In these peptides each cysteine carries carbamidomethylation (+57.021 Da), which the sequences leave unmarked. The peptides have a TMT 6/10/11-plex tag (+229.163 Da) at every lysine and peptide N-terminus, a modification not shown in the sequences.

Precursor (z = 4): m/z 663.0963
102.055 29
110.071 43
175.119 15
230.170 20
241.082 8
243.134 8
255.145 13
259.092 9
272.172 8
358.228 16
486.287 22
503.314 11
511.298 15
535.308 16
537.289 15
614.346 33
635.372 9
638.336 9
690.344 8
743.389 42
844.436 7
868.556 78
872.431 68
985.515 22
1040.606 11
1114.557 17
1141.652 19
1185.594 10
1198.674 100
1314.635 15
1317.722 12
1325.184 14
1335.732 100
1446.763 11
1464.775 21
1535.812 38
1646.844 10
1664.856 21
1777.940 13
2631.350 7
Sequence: QQQEELEAEHGTGDKPAAPR, almost certain
Precursor error: +0.0 ppm
Explained intensity: 92%
Bonds covered: 16 of 19
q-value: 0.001
Taxon: Homo sapiens
Neutral mass: 2648.356 Da
Stretches of unproven order: G13-D14, P16-A18
Peak assignments:
| m/z | ion |
|---|---|
| 102.055 | Imm-E |
| 110.071 | Imm-H |
| 175.119 | y(1) |
| 230.170 | tag ion |
| 241.082 | int EE-H2O |
| 243.134 | int EL |
| 255.145 | y(2)-NH3 |
| 259.092 | int EE |
| 272.172 | y(2) |
| 358.228 | b(1) |
| 486.287 | b(2) |
| 511.298 | y(5) |
| 614.346 | b(3) |
| 743.389 | b(4) |
| 844.436 | a(5) |
| 868.556 | y(6) |
| 872.431 | b(5) |
| 985.515 | b(6) |
| 1040.606 | y(8) |
| 1114.557 | b(7) |
| 1141.652 | y(9) |
| 1185.594 | b(8) |
| 1198.674 | y(10) |
| 1314.635 | b(9) |
| 1317.722 | y(11)-H2O |
| 1325.184 | p^2 |
| 1335.732 | y(11) |
| 1446.763 | y(12)-H2O |
| 1464.775 | y(12) |
| 1535.812 | y(13) |
| 1646.844 | y(14)-H2O |
| 1664.856 | y(14) |
| 1777.940 | y(15) |

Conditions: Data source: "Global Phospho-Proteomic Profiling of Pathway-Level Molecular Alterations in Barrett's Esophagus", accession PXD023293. The sample was obtained from Homo sapiens. Recorded for this sample: material: esophageal biopsy; multiplexed: Barrett's esophagus, paired adjacent normal and non-Barrett's control biopsies. The protease here was trypsin. Mass spectrometer used: Q Exactive HF-X. Where isotope peaks gave a fragment's charge, it was converted to its singly charged m/z.